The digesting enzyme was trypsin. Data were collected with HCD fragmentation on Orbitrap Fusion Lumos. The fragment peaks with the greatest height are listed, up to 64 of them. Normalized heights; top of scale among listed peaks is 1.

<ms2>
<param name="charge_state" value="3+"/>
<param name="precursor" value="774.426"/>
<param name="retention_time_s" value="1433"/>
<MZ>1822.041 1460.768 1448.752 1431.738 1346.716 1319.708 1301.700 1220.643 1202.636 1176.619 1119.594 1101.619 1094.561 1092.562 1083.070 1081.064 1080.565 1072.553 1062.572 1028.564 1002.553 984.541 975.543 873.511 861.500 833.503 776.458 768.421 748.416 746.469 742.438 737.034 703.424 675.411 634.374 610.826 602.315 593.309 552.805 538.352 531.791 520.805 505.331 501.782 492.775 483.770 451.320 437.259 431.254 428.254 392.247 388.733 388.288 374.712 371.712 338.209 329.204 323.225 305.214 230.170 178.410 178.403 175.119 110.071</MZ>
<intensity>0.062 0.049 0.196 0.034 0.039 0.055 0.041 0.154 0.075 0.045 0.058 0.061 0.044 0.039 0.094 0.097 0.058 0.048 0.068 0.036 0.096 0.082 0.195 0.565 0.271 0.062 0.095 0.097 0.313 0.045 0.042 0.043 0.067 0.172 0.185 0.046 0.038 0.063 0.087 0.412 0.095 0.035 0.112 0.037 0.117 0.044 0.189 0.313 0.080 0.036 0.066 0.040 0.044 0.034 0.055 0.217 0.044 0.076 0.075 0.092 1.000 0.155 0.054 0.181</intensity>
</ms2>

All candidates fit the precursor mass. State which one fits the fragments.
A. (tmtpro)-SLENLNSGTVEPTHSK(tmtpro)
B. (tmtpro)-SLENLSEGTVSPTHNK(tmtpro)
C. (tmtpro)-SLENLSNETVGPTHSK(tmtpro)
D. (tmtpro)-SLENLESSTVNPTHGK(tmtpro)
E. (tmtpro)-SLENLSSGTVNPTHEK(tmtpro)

The peptide is (tmtpro)-SLENLNSGTVEPTHSK(tmtpro) (A).

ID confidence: 0.99
Identified fragments:
451.320,y1
538.352,y2
675.411,y3
338.209,y3++
776.458,y4
388.733,y4++
873.511,y5
437.259,y5++
1002.553,y6
501.782,y6++
1101.619,y7
1346.716,y10
1460.768,y11
392.247,b1
505.331,b2
634.374,b3
748.416,b4
861.500,b5
975.543,b6
1062.572,b7
1119.594,b8
1220.643,b9
1319.708,b10
1448.752,b11
329.204,y3-H2O++
428.254,y5-H2O++
984.541,y6-H2O
492.775,y6-H2O++
1202.636,b9-H2O
1301.700,b10-H2O
1431.738,b11-NH3
833.503,a5
768.421,precursor-H2O+++
110.071,imm. H
305.214,intact tag